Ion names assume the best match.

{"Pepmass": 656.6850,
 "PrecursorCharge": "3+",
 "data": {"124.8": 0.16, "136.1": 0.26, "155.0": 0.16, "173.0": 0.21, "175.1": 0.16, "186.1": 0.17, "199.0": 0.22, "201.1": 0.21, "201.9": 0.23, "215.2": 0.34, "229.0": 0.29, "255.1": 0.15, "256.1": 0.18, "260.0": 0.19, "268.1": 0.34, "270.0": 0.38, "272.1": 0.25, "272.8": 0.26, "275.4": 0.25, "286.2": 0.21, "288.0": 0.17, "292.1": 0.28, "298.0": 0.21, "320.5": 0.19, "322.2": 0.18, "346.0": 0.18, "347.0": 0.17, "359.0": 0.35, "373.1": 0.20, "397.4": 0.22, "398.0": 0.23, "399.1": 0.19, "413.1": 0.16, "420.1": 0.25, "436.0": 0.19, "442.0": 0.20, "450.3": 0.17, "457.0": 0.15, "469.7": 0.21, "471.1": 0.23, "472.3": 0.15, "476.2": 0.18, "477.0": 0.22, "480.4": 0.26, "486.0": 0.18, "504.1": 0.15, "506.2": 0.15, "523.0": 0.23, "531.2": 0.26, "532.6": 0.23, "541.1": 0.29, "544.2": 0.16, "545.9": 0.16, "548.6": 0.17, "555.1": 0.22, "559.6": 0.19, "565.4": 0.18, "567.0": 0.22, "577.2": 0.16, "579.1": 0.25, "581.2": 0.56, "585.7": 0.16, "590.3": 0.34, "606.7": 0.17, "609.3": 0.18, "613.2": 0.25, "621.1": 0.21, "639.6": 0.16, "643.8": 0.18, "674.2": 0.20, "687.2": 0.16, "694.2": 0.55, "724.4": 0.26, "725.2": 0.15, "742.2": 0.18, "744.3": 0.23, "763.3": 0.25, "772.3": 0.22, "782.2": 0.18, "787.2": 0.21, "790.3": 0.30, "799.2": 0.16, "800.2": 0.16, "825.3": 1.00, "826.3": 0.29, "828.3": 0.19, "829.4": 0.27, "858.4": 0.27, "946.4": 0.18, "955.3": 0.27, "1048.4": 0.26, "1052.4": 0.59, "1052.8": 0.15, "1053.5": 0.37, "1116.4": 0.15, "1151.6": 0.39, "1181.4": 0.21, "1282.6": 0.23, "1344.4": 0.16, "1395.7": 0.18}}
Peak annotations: y1 +R at 175.1 | y2 +P at 272.1 | y5 +TAH at 581.2 | y7 +ML at 825.3 | y9 +NL at 1052.4 | y10 +V at 1151.6 | y11 +M at 1282.6 | y12 +L at 1395.7 | b3 +GET at 288.0 | y2-NH3 at 255.1 | b3-H2O at 270.0 | b8-H2O at 799.2 | a3 at 260.0 | y6 or b13++ at 694.2 | y7 13C at 826.3
Best hit: GETLTALMVNLMLTAHPR
ID confidence: almost certain, 99%
Chemical formula: C85H146N24O25S2
Explained intensity: 22%
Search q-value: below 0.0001
Organism: Trichodesmium erythraeum
Measured neutral mass: 1967.033 Da
Residues whose order the peaks leave open: G1-T3, L4-A6, N10-L11, M12-L13, T14-H16

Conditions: The sample material stems from Trichodesmium erythraeum IMS101. Experimental condition: strain: IMS101. Protease: trypsin. Instrument | Orbitrap Fusion. Fragment tolerance: 0.5 m/z.